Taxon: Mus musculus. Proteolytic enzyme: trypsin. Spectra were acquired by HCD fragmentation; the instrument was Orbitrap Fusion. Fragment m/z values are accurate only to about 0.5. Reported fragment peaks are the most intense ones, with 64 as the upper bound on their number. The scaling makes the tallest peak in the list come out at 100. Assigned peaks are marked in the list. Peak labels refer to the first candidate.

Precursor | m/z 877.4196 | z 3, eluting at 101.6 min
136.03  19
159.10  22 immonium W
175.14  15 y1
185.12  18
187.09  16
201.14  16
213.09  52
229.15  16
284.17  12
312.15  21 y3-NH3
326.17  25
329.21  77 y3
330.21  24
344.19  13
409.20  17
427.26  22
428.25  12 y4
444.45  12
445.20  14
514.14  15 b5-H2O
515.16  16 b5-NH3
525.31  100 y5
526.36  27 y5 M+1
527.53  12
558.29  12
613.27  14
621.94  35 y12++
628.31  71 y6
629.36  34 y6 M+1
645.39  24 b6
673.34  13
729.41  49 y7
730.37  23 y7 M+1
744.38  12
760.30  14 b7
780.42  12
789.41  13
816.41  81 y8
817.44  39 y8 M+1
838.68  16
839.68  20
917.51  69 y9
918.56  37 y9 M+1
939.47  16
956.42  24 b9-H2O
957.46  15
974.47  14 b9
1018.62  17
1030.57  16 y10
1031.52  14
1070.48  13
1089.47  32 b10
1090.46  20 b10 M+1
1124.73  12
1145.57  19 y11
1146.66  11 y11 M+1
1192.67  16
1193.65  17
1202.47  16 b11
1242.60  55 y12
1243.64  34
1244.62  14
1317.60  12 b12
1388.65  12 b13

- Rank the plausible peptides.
  SGSWNLDTLDIDAPDLTSTCPVPGR
Match confidence: confident

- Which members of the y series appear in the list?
  y1, y3, y4, y5, y6, y7, y8, y9, y10, y11 and y12.